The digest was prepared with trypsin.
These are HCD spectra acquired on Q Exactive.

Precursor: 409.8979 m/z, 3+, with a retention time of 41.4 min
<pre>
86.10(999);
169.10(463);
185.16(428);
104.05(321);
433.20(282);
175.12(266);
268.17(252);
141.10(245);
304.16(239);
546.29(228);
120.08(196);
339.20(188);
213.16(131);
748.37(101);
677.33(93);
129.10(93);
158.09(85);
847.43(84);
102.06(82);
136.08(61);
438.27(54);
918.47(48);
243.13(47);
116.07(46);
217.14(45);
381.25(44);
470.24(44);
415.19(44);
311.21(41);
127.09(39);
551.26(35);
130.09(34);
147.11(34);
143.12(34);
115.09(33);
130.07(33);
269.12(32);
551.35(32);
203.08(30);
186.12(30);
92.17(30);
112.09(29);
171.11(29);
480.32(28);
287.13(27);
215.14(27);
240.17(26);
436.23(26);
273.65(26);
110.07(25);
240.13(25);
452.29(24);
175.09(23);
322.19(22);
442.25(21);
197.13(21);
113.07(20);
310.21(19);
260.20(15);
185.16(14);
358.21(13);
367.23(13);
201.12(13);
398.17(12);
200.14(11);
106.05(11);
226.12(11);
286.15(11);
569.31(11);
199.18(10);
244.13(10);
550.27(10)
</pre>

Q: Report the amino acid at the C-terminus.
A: R, arginine.

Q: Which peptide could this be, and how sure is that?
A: VLPAVAMLEER (confidence 0.99)

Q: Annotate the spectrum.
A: 86.10 = Imm-L/I; 169.10 = PA internal; 185.16 = a2; 104.05 = Imm-M; 433.20 = y3; 175.12 = y1; 268.17 = PAV internal; 141.10 = PA-CO internal; 304.16 = y2; 546.29 = y4; 339.20 = PAVA internal; 213.16 = b2; 748.37 = y6; 677.33 = y5; 158.09 = y1-NH3; 847.43 = y7; 102.06 = Imm-E; 918.47 = y8; 243.13 = LE internal; 381.25 = b4; 470.24 = PAVAM internal; 415.19 = y3-H2O; 143.12 = AV-CO internal; 551.35 = b6; 203.08 = AM internal; 112.09 = Imm-R-NH3; 171.11 = AV internal; 480.32 = b5; 287.13 = y2-NH3; 215.14 = LE-CO internal; 273.65 = y4++; 175.09 = AM-CO internal; 310.21 = b3; 286.15 = y2-H2O

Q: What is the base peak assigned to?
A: m/z 86.10 represents Imm-L/I, namely the immonium ion of leucine or isoleucine.

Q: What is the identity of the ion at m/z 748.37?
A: The peak at m/z 748.37 belongs to y6, i.e. the last 6 residues (AMLEER), charge 1+.

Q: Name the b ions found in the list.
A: b2, b3, b4, b5 and b6.